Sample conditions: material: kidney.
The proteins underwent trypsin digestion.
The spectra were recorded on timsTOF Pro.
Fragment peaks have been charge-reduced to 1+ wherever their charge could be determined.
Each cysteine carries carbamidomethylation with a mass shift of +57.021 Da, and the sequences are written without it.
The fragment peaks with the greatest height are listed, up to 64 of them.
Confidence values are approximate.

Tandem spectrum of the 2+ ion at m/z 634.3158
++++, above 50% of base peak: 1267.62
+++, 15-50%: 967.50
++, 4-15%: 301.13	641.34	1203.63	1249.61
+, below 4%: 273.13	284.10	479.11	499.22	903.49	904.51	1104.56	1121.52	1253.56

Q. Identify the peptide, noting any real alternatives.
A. YHPTQPLHM[+15.9949]K
Assignment confidence: very likely, 95%

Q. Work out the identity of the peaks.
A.
a2	273.13
b2	301.13
b4	499.22
y5	641.34
y8	967.50
y9	1104.56
b9	1121.52
precursor	1267.62

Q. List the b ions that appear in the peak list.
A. b2, b4 and b9.

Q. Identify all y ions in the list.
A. y5, y8 and y9.